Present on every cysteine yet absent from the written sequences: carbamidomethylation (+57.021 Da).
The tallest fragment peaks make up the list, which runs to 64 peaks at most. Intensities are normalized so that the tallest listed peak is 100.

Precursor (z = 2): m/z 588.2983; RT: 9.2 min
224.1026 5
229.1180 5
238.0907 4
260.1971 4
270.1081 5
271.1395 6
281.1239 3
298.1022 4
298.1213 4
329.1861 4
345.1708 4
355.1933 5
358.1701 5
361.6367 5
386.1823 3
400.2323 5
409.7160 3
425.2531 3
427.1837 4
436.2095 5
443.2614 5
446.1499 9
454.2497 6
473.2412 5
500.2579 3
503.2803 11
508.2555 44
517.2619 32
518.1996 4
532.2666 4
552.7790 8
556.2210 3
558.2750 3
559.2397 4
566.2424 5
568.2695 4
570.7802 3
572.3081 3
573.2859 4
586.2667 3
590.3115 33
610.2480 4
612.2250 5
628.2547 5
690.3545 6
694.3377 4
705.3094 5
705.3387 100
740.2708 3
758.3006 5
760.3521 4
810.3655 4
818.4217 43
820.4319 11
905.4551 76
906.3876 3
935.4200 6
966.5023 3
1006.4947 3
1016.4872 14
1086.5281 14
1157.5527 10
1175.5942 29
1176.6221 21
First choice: AAQSLDSDQIK
Certainty: 99%
Mods: none; Formula: C48H82N14O20; Matched intensity: 67%; Bonds covered: 8 of 10; From protein: MAP-homologous protein 1 (MHP1, P43638); Residues: 1268-1278; Residues the ladder does not order: D8-Q9, I10-K11
Peak identities:
705.34 → y6
905.46 → y8
508.26 → y9-H2O++
818.42 → y7
590.31 → y5
517.26 → y9++
1175.59 → p
1086.53 → y10-H2O
1016.49 → y9-NH3
503.28 → y4
446.15 → DSDQ internal
552.78 → y10++
271.14 → b3
358.17 → b4
229.12 → LD internal
568.27 → b6-H2O
573.29 → y5-NH3
260.20 → y2
572.31 → y5-H2O
409.72 → y7++

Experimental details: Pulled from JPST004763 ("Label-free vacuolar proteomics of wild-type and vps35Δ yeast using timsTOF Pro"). Sampled organism(s): Saccharomyces cerevisiae. The peptides come from proteins digested with trypsin. Analysis was carried out on timsTOF Pro.